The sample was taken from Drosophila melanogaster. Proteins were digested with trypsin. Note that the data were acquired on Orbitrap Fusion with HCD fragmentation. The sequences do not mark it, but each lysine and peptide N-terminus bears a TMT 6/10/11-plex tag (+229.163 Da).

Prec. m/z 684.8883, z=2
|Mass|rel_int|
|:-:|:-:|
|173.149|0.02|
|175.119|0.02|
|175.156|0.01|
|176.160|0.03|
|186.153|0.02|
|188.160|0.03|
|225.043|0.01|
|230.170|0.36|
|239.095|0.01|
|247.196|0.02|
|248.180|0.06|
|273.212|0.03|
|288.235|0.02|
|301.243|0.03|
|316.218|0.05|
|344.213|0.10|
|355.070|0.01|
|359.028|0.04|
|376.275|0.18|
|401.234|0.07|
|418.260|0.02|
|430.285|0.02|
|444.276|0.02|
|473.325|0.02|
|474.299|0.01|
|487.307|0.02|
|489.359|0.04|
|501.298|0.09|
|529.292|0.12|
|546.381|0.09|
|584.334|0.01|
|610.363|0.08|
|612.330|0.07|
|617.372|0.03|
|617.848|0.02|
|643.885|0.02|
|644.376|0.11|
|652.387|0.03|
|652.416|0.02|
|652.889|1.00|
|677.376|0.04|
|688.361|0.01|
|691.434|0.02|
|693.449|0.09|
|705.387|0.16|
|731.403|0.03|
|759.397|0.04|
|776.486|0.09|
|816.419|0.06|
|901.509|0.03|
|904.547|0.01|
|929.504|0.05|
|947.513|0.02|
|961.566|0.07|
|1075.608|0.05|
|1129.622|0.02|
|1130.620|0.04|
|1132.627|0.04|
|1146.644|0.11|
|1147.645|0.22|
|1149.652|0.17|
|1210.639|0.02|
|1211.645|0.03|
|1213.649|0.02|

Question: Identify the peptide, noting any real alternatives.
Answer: NGQM[+15.9949]FGLK
ID confidence: 0.99
Not ruled out: none

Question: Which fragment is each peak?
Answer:
230.170 → intact tag
316.218 → a1
344.213 → b1
376.275 → y1
401.234 → b2
489.359 → y2
501.298 → a3
529.292 → b3
546.381 → y3
612.330 → b4-64
652.889 → parent-64^2
693.449 → y4
759.397 → b5-64
776.486 → y5-64
816.419 → b6-64
904.547 → y6-64
929.504 → b7-64
961.566 → y7-64

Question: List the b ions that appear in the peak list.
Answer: b1, b2 and b3.

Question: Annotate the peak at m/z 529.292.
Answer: Ion b3 is the peak at m/z 529.292: the first 3 residues (NGQ), charge 1+.

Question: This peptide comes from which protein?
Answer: Papilin (Ppn, Q868Z9), residues 2655 to 2662.

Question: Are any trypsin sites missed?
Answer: No missed sites.